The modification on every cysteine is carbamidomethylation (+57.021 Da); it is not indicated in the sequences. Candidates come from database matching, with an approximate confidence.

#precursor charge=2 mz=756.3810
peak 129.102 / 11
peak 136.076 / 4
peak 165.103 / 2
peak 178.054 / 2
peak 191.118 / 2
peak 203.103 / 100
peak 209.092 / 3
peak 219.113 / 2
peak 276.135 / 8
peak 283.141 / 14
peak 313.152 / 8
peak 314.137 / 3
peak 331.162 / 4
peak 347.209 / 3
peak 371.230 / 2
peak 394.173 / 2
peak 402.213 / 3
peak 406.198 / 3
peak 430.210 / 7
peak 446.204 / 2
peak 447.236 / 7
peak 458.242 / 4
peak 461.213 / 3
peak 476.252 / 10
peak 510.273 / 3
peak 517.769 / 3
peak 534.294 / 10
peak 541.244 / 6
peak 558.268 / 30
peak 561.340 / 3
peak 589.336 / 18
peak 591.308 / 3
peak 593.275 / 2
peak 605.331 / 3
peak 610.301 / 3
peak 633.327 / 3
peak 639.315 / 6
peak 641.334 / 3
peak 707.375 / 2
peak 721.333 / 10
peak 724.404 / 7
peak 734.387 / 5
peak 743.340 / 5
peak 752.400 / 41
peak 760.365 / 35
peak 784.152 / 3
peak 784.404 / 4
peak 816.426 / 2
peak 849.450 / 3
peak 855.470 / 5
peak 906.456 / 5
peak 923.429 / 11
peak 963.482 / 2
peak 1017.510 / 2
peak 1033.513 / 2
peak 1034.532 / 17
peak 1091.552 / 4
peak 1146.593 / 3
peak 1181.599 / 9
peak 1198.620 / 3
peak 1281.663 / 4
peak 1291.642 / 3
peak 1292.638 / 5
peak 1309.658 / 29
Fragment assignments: 136.076 (Imm-Y); 191.118 (a2); 203.103 (y2); 219.113 (b2); 276.135 (int. QF); 283.141 (int. PGQ); 313.152 (y3-18); 314.137 (y3-17); 331.162 (y3); 347.209 (b3); 371.230 (int. KEI); 406.198 (int. EIY); 430.210 (int. PGQF); 446.204 (int. YPGQ); 458.242 (b4-18); 461.213 (int. GQFQ); 476.252 (b4); 517.769 (b9^2); 534.294 (int. KEIY); 558.268 (int. PGQFQ); 561.340 (a5); 589.336 (b5); 591.308 (b10^2); 724.404 (a6); 734.387 (b6-18); 743.340 (y7-17); 752.400 (b6); 760.365 (y7); 849.450 (b7); 923.429 (y8); 1017.510 (b9-17); 1034.532 (b9); 1181.599 (b10); 1281.663 (a11); 1291.642 (b11-18); 1292.638 (b11-17); 1309.658 (b11)
Call: FAKEIYPGQFQPS
Reliability: 99%
Elemental formula: C72H102N16O20; Calculated monoisotopic mass: 1510.7456 Da; Precursor mass error: +1.2 ppm; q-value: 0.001; From protein: NAD-dependent protein deacetylase sirtuin-1 (SIRT1, Q96EB6); Position in protein: 312-324; Precursor neutral mass: 1510.747 Da; Peptide ends: one end was not made by the enzyme; Residues whose order the peaks leave open: F1-A2, G8-Q9, P12-S13

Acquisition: The material is from Homo sapiens. Experimental condition: material: recombinant acetylated p53 with Sirt1; genotype: p53 wild type (tetrameric), acetylated by p300; treatment: Sirt1 deacetylation with NAD+; time: 0 min after Sirt1 addition; extract: ArgC digest. How were the ions fragmented? By HCD.